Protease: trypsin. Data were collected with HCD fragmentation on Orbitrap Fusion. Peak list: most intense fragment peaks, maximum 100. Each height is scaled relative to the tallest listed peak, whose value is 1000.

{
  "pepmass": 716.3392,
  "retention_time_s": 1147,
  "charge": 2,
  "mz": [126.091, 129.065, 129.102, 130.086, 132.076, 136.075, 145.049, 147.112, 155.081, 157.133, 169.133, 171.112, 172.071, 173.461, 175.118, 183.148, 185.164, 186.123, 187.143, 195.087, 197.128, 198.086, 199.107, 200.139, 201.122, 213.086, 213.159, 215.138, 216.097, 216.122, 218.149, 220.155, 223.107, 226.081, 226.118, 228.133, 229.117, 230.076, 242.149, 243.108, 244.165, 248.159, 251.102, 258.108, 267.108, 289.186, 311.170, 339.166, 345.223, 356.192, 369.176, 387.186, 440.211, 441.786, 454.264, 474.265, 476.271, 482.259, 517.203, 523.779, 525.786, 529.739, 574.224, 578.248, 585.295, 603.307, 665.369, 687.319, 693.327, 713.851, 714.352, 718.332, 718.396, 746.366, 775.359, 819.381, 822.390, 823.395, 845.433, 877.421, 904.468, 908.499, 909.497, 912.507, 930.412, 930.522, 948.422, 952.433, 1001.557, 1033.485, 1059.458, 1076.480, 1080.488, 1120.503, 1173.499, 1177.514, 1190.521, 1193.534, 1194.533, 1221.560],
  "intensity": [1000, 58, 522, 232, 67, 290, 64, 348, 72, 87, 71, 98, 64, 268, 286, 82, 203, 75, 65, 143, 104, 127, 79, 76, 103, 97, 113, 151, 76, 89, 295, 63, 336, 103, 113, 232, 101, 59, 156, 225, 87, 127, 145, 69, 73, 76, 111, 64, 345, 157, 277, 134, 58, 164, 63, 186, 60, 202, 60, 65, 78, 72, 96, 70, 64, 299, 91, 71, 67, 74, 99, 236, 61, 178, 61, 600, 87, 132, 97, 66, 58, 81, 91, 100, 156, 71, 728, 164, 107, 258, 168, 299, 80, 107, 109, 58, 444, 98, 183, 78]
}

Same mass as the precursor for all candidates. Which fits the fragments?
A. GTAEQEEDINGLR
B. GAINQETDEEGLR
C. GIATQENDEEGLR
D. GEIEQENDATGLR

(B)
Per candidate, the matched b and y ions number 2 for A, 12 for B, 9 for C and 3 for D.

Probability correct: 99%
Assigned peaks: y1 175.12; y3 345.22; y4 474.27; y5 603.31; y6 718.33; y7 819.38; y8 948.42; y9 1076.48; y10 1190.52; b2 129.07; b3 242.15; b4 356.19; y5-H2O 585.30; y8-H2O 930.41; y9-NH3 1059.46; y9-H2O 2+ 529.74; y10-NH3 1173.50; b4-NH3 339.17